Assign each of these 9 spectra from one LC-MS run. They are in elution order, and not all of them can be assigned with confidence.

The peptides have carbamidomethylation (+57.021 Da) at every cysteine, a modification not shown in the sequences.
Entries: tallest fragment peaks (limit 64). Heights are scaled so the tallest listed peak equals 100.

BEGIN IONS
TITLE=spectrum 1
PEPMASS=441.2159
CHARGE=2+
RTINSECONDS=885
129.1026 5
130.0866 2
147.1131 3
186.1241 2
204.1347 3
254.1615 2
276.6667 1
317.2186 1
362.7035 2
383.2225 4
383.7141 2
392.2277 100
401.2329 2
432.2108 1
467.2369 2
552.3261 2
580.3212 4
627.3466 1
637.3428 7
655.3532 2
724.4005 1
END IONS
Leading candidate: RPS(ph)GSLGK
Estimated probability: 50%
Close rivals: RPSGS(ph)LGK, probability 45%
Marked peaks under the best match: {"y1-H2O": 129.1026, "y1-NH3": 130.0866, "y1": 147.1131, "y2-H2O": 186.1241, "y2": 204.1347, "b2": 254.1615, "y3": 317.2186, "parent-H3PO4(2+)": 392.2277, "parent-H2O(2+)": 432.2108, "b5-H3PO4": 467.2369, "b6-H3PO4": 580.3212, "y7-H3PO4": 627.3466, "b7-H3PO4": 637.3428}

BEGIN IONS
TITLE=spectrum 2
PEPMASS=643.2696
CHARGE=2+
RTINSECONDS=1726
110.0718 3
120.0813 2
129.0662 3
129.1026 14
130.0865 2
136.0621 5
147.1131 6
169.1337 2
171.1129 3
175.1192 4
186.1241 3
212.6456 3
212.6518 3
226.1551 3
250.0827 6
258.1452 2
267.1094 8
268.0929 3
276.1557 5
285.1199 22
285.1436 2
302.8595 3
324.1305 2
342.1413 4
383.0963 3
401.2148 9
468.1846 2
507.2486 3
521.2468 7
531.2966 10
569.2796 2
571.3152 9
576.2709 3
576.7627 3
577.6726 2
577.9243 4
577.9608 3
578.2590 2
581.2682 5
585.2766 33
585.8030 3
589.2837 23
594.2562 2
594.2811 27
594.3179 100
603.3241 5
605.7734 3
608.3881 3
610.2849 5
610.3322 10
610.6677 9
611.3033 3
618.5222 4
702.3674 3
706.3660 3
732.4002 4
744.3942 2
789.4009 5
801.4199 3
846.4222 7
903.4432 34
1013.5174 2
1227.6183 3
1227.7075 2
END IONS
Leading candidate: S(ph)SQGGSLPSEEK
Estimated probability: 60%
Close rivals: SS(ph)QGGSLPSEEK, probability 40%
Marked peaks under the best match: {"y1-H2O": 129.1026, "y1-NH3": 130.0865, "y1": 147.1131, "y2-H2O": 258.1452, "y2": 276.1557, "b3-H3PO4": 285.1199, "b4-H3PO4": 342.1413, "b3": 383.0963, "y10-H2O(2+)": 507.2486, "y5": 589.2837, "parent-H3PO4(2+)": 594.2811, "y6": 702.3674, "y7": 789.4009, "y8": 846.4222, "y9": 903.4432}

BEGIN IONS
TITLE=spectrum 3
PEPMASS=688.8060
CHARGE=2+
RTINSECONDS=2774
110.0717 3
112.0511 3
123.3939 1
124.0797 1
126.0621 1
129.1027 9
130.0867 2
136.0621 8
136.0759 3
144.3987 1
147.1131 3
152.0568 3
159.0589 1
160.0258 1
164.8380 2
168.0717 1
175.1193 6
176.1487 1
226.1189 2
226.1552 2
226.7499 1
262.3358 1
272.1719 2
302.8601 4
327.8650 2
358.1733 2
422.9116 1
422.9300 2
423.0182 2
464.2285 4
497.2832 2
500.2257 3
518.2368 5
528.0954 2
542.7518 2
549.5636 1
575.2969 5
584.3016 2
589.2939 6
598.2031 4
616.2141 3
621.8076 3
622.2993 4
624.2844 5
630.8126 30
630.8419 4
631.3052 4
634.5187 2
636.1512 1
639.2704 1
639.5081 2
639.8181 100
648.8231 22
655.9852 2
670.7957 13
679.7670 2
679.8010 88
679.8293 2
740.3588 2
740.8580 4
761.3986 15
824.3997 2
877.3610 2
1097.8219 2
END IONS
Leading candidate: EYRS(ph)PSLGTMR
Estimated probability: 95%
Modifications: phosphorylation on S4
Precursor error: +1.4 ppm
Matched intensity: 57%
Order not fixed by the main ion series: R3-S4, P5-L7, G8-M10
Marked peaks: {"Imm-Y": 136.0759, "y1": 175.1193, "y4": 464.2285, "b4-H3PO4": 518.2368, "y9(2+)": 542.7518, "y10-H3PO4(2+)": 575.2969, "b4-H2O": 598.2031, "b4": 616.2141, "y10(2+)": 624.2844, "parent-H3PO4(2+)": 639.8181, "parent-H2O(2+)": 679.8010, "y7": 761.3986}

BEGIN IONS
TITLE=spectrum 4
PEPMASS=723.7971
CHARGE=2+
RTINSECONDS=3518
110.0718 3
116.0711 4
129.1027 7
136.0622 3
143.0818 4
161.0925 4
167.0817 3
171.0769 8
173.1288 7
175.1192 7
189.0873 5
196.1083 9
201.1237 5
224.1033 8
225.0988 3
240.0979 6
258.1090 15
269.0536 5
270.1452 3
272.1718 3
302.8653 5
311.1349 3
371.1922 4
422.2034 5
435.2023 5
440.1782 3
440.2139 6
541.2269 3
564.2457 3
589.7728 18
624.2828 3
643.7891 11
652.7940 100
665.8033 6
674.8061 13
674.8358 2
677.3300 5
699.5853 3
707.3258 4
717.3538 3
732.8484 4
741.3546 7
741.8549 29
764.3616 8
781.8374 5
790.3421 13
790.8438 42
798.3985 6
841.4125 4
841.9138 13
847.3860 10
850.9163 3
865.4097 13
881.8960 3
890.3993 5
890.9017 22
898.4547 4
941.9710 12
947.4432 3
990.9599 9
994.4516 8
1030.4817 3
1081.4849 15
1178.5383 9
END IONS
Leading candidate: TS(ph)PSETSLEMER
Estimated probability: 98%
Modifications: phosphorylation on S2
Precursor error: +3.5 ppm
Matched intensity: 21%
Order not fixed by the main ion series: T1-S2, M10-E11
Marked peaks: {"b2-H3PO4": 171.0769, "y1": 175.1192, "b2": 269.0536, "y3": 435.2023, "y4": 564.2457, "y10(2+)": 589.7728, "y11-H3PO4(2+)": 624.2828, "parent-H3PO4(2+)": 674.8061, "y5": 677.3300, "y6": 764.3616, "y7": 865.4097, "y8": 994.4516, "y9": 1081.4849, "y10": 1178.5383}

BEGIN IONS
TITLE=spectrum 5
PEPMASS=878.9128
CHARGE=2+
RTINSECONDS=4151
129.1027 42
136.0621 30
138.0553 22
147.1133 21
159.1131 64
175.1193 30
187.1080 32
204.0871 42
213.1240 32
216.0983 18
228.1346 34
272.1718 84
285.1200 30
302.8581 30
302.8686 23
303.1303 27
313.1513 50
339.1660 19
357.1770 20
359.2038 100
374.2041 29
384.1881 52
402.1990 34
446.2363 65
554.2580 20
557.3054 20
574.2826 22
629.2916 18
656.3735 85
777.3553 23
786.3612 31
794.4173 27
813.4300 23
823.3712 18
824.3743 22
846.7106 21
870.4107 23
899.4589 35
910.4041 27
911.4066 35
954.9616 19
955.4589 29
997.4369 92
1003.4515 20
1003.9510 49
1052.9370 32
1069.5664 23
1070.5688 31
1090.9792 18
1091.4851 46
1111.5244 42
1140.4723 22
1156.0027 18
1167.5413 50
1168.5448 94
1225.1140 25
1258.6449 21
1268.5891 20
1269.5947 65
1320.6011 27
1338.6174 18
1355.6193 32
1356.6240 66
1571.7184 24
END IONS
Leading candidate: SVSGASTGLSSS(ph)PLSSPR
Estimated probability: 95%
Modifications: phosphorylation on S12
Precursor error: +4.0 ppm
Matched intensity: 43%
Order not fixed by the main ion series: S1-V2, S3-A5, G8-L9, P13-L14
Marked peaks: {"a2": 159.1131, "y1": 175.1193, "b2": 187.1080, "int SGA": 216.0983, "y2": 272.1718, "int SGAS": 303.1303, "b4-H2O": 313.1513, "y3": 359.2038, "a5": 374.2041, "b5-H2O": 384.1881, "b5": 402.1990, "y4": 446.2363, "b8-H2O": 629.2916, "y6": 656.3735, "y7": 823.3712, "y9-H3PO4": 899.4589, "y8": 910.4041, "y9": 997.4369, "y11-H3PO4": 1069.5664, "y11": 1167.5413, "y12": 1268.5891, "y13": 1355.6193}

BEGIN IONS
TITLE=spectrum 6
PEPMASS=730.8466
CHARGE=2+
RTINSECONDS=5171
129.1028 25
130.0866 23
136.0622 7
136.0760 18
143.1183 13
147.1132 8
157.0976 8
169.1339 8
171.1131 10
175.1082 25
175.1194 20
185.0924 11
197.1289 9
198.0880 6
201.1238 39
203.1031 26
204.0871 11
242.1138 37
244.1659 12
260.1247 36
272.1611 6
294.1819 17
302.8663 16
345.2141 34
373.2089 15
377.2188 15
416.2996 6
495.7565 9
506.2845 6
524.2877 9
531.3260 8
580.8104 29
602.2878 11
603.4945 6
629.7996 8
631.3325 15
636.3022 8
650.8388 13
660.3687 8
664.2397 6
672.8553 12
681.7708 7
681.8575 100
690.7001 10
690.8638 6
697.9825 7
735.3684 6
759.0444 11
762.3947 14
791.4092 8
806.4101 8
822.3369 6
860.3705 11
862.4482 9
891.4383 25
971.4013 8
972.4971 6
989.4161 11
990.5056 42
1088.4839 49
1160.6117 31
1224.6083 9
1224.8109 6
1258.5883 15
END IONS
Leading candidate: TTGIVETHFT(ph)FK
Estimated probability: 95%
Modifications: phosphorylation on T10
Precursor error: +2.6 ppm
Matched intensity: 67%
Order not fixed by the main ion series: T7-T10
Marked peaks: {"y1-H2O": 129.1028, "y1-NH3": 130.0866, "int GI-CO": 143.1183, "y1": 147.1132, "int GI": 171.1131, "a2": 175.1082, "b2-H2O": 185.0924, "b2": 203.1031, "b3-H2O": 242.1138, "b3": 260.1247, "int TGI": 272.1611, "y2": 294.1819, "a4": 345.2141, "b4": 373.2089, "y3-H3PO4": 377.2188, "y8-H3PO4(2+)": 495.7565, "y4-H3PO4": 524.2877, "y10-H3PO4(2+)": 580.8104, "y10(2+)": 629.7996, "y11-H3PO4(2+)": 631.3325, "parent-H3PO4(2+)": 681.8575, "y6-H3PO4": 762.3947, "y6": 860.3705, "y7-H3PO4": 891.4383, "y7-H2O": 971.4013, "y7": 989.4161, "y8-H3PO4": 990.5056, "y8": 1088.4839, "y10-H3PO4": 1160.6117, "y10": 1258.5883}

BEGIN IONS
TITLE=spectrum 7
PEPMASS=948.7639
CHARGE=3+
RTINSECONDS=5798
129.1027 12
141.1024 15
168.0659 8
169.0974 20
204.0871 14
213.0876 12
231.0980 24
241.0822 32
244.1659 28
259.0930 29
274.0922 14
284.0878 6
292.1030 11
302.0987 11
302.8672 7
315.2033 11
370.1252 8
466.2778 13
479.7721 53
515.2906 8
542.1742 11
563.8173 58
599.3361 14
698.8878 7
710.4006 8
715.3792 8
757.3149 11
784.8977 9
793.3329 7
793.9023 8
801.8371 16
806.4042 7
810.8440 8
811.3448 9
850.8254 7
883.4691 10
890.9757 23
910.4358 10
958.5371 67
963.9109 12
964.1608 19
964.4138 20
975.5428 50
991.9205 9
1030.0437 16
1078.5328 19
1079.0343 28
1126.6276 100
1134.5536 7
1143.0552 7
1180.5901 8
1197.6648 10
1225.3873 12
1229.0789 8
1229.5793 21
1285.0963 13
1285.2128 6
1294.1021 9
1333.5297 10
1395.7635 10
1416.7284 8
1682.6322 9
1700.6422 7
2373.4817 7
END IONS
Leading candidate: EEEGDEGGQTHLS(ph)PTAPAPSAQLFAPK
Estimated probability: 85%
Close rivals: EEEGDEGGQT(ph)HLSPTAPAPSAQLFAPK, probability 5%
Modifications: phosphorylation on S13
Precursor error: +1.7 ppm
Matched intensity: 62%
Order not fixed by the main ion series: G4-D5, G7-S13, P14-T15, P19-F24, P26-K27
Marked peaks under the best match: {"y1-H2O": 129.1027, "int AP-CO": 141.1024, "int AP": 169.0974, "a2": 231.0980, "b2-H2O": 241.0822, "y2": 244.1659, "b2": 259.0930, "int EGD-H2O": 284.0878, "int EGD": 302.0987, "y3": 315.2033, "b3-H2O": 370.1252, "y9(2+)": 479.7721, "y10(2+)": 515.2906, "b5-H2O": 542.1742, "y11(2+)": 563.8173, "y12(2+)": 599.3361, "b16-H3PO4(2+)": 810.8440, "b16-H3PO4(2+) M+1": 811.3448, "b16-H2O(2+)": 850.8254, "y9": 958.5371, "y21(2+)": 1078.5328, "y21(2+) M+1": 1079.0343, "y11": 1126.6276, "y22(2+)": 1143.0552, "y12": 1197.6648, "y24(2+)": 1229.0789, "y24(2+) M+1": 1229.5793, "y25-NH3(2+)": 1285.0963, "y14": 1395.7635, "b16-H2O": 1700.6422}

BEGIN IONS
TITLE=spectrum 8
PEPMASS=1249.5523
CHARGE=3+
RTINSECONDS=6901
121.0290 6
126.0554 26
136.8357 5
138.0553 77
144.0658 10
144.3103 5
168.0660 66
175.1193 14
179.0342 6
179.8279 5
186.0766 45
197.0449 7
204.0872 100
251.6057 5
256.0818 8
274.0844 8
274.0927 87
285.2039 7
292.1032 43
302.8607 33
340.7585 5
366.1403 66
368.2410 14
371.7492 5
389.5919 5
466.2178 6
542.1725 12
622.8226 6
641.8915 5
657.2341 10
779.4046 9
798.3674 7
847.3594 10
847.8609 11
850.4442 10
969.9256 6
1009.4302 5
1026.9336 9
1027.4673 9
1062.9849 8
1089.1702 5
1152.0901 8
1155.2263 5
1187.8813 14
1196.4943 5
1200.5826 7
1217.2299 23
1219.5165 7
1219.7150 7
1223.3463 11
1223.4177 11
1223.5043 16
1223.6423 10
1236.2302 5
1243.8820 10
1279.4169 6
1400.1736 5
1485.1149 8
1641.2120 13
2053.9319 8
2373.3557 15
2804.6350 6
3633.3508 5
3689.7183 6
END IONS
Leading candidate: RKT(ph)PPMSPACEDTAAPFDEQQQEMAASAAFIDR
Estimated probability: 85%
Modifications: phosphorylation on T3
Precursor error: +3.7 ppm
Matched intensity: 15%
Order not fixed by the main ion series: R1-K2, P4-A14, P16-D18, E19-Q21, Q22-A25, S27-D32
Marked peaks: {"y1": 175.1193, "b2": 285.2039, "b3-H3PO4": 368.2410, "b3": 466.2178, "y7": 779.4046, "b15-H3PO4(2+)": 798.3674, "b15(2+)": 847.3594, "b15(2+) M+1": 847.8609, "y8": 850.4442, "b18(2+)": 1026.9336, "y18(2+)": 1027.4673, "y19(2+)": 1062.9849, "b21(2+)": 1219.5165, "parent-NH3(3+)": 1243.8820, "y30(2+)": 1641.2120, "y18": 2053.9319}

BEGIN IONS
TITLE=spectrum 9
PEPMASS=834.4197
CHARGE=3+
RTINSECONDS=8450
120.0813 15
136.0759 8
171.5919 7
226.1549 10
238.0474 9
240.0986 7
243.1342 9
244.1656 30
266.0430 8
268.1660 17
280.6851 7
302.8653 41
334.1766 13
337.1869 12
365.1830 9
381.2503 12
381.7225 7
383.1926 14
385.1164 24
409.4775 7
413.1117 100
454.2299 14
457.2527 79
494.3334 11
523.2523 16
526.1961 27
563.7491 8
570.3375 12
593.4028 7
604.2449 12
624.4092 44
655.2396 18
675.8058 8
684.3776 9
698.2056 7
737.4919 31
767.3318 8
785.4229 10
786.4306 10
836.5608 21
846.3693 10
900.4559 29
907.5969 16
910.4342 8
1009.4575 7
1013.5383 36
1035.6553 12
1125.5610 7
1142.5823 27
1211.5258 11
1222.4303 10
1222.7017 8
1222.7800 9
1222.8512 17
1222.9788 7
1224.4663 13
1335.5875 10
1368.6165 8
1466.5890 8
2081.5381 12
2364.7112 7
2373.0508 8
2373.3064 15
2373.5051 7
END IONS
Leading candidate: EGPVAS(ph)PPFM(ox)DLEQAVLPAVIPK
Estimated probability: 90%
Modifications: phosphorylation on S6 and oxidation on M10
Precursor error: +1.9 ppm
Matched intensity: 30%
Order not fixed by the main ion series: E1-V4, S6-D11, L12-E13, P18-I21, P22-K23
Marked peaks: {"Imm-F": 120.0813, "y2-H2O": 226.1549, "y2": 244.1656, "int PVA": 268.1660, "b4-H2O": 365.1830, "int AVLP": 381.2503, "b4": 383.1926, "b5": 454.2299, "b6-H3PO4": 523.2523, "int PPFM(ox)D": 604.2449, "y6": 624.4092, "y7": 737.4919, "y8": 836.5608, "y9": 907.5969, "y10": 1035.6553, "b11": 1224.4663, "b13-H3PO4": 1368.6165, "b13": 1466.5890}

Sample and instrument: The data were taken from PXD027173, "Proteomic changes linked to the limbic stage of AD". Source organism: Homo sapiens. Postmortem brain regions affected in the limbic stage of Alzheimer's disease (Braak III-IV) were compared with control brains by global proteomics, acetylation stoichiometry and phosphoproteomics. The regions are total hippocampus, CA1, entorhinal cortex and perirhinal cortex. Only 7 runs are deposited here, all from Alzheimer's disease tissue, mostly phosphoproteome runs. Experimental condition: material: brain tissue, entorhinal cortex; clinical group: Alzheimer's disease (Braak stage III-IV); extract: Fe(III)-IMAC phosphopeptide enrichment. Protein digestion was performed with trypsin. The measurements used Q Exactive HF as the mass spectrometer and HCD for fragmentation.